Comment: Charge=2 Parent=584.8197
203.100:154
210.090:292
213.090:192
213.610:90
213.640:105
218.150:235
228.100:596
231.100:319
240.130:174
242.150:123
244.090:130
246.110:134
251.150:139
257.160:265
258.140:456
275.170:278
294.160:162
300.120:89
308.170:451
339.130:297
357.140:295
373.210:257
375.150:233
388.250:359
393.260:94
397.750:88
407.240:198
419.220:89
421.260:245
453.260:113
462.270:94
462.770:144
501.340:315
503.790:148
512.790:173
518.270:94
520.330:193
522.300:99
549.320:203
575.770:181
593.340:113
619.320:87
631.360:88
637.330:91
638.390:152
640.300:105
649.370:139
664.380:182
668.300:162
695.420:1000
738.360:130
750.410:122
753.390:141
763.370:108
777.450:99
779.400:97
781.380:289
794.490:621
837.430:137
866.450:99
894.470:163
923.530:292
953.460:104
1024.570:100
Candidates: {"GSTEVGHLIQK": 0.99}
Bonds covered: 8 of 10 | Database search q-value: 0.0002 | Protein match: Aldehyde dehydrogenase X, mitochondrial (Aldh1b1, Q66HF8) | Taxon: Rattus norvegicus | Peptide ends: one end was not made by the enzyme | Residues whose order the peaks leave open: G1-S2, Q10-K11
Matched peaks: 228.100 b3-H2O; 242.150 int IQ; 246.110 b3; 251.150 int HL; 257.160 y2-H2O; 258.140 y2-NH3; 275.170 y2; 308.170 int GHL; 357.140 b4-H2O; 375.150 b4; 388.250 y3; 397.750 y7^2; 407.240 int VGHL; 453.260 y8-H2O^2; 462.270 y8^2; 501.340 y4; 503.790 y9-H2O^2; 512.790 y9^2; 638.390 y5; 640.300 a7; 668.300 b7; 695.420 y6; 753.390 a8; 763.370 b8-H2O; 777.450 y7-NH3; 781.380 b8; 794.490 y7; 894.470 b9; 923.530 y8; 1024.570 y9

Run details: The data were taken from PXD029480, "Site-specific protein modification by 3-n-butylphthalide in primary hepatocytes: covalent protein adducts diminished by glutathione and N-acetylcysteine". Sample: Rattus norvegicus. Cleavage enzyme: trypsin. The instrument was Q Exactive HF-X.